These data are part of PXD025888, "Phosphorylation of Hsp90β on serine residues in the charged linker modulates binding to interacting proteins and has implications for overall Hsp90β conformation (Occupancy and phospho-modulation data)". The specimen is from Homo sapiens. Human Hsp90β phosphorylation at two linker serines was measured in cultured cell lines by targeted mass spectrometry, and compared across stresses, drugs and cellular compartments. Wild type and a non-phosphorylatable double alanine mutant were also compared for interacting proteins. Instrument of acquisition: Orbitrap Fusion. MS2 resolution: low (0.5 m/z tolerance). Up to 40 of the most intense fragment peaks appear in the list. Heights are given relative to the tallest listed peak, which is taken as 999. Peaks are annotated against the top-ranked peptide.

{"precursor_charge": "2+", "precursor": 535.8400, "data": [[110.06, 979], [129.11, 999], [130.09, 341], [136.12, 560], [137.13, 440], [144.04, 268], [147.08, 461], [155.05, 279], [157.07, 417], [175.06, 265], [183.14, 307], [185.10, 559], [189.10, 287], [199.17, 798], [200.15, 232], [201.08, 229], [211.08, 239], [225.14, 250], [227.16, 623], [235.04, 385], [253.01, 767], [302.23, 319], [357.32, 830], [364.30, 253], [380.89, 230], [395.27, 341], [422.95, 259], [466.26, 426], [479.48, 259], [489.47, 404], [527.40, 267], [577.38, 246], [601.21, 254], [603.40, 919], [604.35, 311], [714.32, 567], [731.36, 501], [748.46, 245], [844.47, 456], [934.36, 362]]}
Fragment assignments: y1 +R[+10.0083] (185.10), y3 +PL (395.27), y4 +A (466.26), y5 +H (603.40), y5(2+) (302.23), y6 +Q (731.36), y7 +L (844.47), y7(2+) (422.95), y8(2+) +L (479.48), b2 +LL (227.16), a2 (199.17), a5 (577.38), immonium H (110.06), y5 isotope (604.35)
Leading candidate: LLLQHAPLR[+10.0083]
Probability correct: 0.99
Modified residues: a heavy SILAC label on R9
Intensity explained: 41%
Cleavages seen: 7 of 8
Source protein: Testis-expressed protein 10 (TEX10, Q9NXF1)